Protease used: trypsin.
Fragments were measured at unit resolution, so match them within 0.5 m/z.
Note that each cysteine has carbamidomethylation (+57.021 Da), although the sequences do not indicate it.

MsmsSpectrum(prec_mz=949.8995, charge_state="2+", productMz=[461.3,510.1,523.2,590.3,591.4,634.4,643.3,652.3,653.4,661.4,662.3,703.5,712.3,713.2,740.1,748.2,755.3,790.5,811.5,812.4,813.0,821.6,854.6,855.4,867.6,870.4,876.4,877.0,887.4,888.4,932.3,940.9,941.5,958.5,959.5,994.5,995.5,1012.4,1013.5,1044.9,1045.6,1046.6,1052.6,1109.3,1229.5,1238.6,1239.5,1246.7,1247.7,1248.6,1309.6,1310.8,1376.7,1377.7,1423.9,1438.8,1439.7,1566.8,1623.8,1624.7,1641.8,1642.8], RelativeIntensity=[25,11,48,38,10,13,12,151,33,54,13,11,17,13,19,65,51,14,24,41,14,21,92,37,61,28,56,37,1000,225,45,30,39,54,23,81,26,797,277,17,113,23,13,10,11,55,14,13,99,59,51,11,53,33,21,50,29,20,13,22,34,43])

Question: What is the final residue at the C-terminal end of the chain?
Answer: Lysine, i.e. K.

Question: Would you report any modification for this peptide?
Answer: Yes, list oxidation on M1 and oxidation on M8.

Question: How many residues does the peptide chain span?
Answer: Number of residues: 14.

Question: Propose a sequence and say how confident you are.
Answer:
  M[+15.9949]QKQEENM[+15.9949]WEQEEK	98%

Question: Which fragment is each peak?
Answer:
* 1238.6 = y9
* 661.4 = b5
* 887.4 = b7-NH3
* 940.9 = p-H2O++
* 888.4 = b7-NH3 M+1
* 1239.5 = y9 M+1

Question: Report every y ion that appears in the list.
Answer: y9.

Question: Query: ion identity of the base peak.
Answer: Ion: b7-NH3. m/z: 887.4. Corresponds to the first 7 residues (MQKQEEN), charge 1+ after loss of ammonia.

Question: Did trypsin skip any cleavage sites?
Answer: It contains 1, located after K3.

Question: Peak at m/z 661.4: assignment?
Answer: m/z 661.4 is identified as b5, representing the first 5 residues (MQKQE), charge 1+.